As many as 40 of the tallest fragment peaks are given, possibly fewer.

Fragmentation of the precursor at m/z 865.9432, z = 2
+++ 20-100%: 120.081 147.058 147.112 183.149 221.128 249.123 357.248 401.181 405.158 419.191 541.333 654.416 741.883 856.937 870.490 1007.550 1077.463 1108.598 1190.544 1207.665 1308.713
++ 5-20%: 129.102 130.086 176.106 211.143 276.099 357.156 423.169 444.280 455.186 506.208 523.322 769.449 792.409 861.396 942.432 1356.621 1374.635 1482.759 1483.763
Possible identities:
* FTC[+71.0371]TVTHTDLPSPLK (confidence 0.99)
Neutral mass: 1729.872 Da | Order taken from the database: P13-L14
Annotation:
120.081 → Imm-F
129.102 → y1-H2O
130.086 → y1-NH3
147.112 → y1
183.149 → int(LP-CO)
211.143 → int(LP)
221.128 → a2
249.123 → b2
276.099 → int(TC[+71.0371])
357.248 → y3
405.158 → b3-H2O
423.169 → b3
444.280 → y4
455.186 → int(THTD)
506.208 → b4-H2O
523.322 → y5-H2O
541.333 → y5
654.416 → y6
741.883 → y13++
769.449 → y7
792.409 → y14++
856.937 → parent-H2O++
861.396 → b7
870.490 → y8
1007.550 → y9
1077.463 → b9
1108.598 → y10
1190.544 → b10
1207.665 → y11
1308.713 → y12
1356.621 → b12-H2O
1374.635 → b12
1482.759 → y13
1483.763 → y13 13C

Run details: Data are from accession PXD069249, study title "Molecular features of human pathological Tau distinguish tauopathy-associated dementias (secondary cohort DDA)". The biological material was derived from Homo sapiens. Recorded for this sample: material: brain tissue, Brodmann area 39; extract: sarkosyl-insoluble fraction; clinical group: corticobasal degeneration. The protease used was trypsin. Fragmentation by HCD; spectra measured on Q Exactive HF.